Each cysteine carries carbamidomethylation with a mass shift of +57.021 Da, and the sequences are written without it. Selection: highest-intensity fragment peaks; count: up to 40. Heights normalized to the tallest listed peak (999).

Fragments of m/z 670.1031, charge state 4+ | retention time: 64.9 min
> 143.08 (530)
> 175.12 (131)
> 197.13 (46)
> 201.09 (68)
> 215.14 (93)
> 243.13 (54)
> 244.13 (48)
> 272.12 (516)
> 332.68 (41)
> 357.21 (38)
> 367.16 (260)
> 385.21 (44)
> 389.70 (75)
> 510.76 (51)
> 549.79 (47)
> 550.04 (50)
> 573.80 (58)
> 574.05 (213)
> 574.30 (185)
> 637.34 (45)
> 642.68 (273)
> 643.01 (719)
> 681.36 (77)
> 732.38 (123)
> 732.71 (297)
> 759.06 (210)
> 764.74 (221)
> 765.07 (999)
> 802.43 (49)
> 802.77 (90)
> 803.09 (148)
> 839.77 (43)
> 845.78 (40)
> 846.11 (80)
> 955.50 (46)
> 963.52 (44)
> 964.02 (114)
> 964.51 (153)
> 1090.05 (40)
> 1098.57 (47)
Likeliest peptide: AAELPPGN[+0.9840]YRLVVFELENFQ[+0.9840]GRR
How sure: low, 60%
Next best: AAELPPGN[+0.9840]YRLVVFELEN[+0.9840]FQGRR (very low, 15%)
Neutral mass: 2676.383 Da
Ion assignments (best match):
> 143.08 (530) (b2)
> 175.12 (131) (y1)
> 197.13 (46) (?)
> 201.09 (68) (AE internal)
> 215.14 (93) (EL-CO internal)
> 243.13 (54) (EL internal)
> 244.13 (48) (a3)
> 272.12 (516) (b3)
> 332.68 (41) (y5^2+)
> 357.21 (38) (a4)
> 367.16 (260) (PPGN[+0.9840] internal)
> 385.21 (44) (b4)
> 389.70 (75) (y6^2+)
> 510.76 (51) (y8^2+)
> 549.79 (47) (?)
> 550.04 (50) (?)
> 573.80 (58) (?)
> 574.05 (213) (?)
> 574.30 (185) (?)
> 637.34 (45) (?)
> 642.68 (273) (?)
> 643.01 (719) (y15^3+)
> 681.36 (77) (y16^3+)
> 732.38 (123) (?)
> 732.71 (297) (y18^3+)
> 759.06 (210) (?)
> 764.74 (221) (?)
> 765.07 (999) (y19^3+)
> 802.43 (49) (?)
> 802.77 (90) (y20^3+)
> 803.09 (148) (?)
> 839.77 (43) (?)
> 845.78 (40) (y21^3+)
> 846.11 (80) (y21^3+ M+1)
> 955.50 (46) (y15-NH3^2+)
> 963.52 (44) (?)
> 964.02 (114) (y15^2+)
> 964.51 (153) (y15^2+ M+1)
> 1090.05 (40) (y18-NH3^2+)
> 1098.57 (47) (y18^2+)

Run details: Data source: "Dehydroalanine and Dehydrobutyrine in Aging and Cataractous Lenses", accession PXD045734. This one is from Homo sapiens. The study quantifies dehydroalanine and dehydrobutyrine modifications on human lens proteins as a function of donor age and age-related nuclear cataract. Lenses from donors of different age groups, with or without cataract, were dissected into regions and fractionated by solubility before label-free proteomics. Experimental condition: material: lens fiber cells; extract: urea-insoluble fraction; lens region: outer nucleus. Proteolytic enzyme: trypsin. MS/MS on Q Exactive, fragmentation by HCD.